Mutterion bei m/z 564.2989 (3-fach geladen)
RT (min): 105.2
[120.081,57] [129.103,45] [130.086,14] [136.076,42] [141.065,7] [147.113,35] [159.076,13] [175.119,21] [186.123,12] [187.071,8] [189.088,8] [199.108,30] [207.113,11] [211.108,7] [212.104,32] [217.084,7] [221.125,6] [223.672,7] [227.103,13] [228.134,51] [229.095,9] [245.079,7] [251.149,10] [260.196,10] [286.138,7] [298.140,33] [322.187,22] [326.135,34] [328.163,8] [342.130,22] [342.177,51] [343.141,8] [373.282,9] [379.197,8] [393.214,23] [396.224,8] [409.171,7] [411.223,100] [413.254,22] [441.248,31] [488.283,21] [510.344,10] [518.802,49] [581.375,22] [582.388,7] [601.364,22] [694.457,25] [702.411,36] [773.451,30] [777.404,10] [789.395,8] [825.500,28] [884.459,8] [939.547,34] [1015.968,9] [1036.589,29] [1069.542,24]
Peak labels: 518.802 [y9^2] | 129.103 [y1-H2O] | 147.113 [y1] | 326.135 [b3] | 939.547 [y8] | 298.140 [a3] | 1036.589 [y9] | 825.500 [y7] | 694.457 [y6] | 322.187 [internal-LAH] | 413.254 [y7^2] | 581.375 [y5] | 130.086 [y1-NH3] | 510.344 [y4] | 260.196 [y2] | 373.282 [y3] | 789.395 [y14^2] | 343.141 [internal-PNM] | 211.108 [b2]
Peptide call: IN(-17.03)DLTDPNMLAHLLK (weak)

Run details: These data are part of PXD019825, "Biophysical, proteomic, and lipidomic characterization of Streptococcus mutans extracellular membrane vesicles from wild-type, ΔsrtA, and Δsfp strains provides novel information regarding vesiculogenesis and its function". Sample from Streptococcus mutans serotype C. Sample details: material: cytoplasmic membrane; medium: Terleckyj defined medium; genotype: srtA deletion. Proteins were cut into peptides with trypsin. Spectra from Q Exactive HF.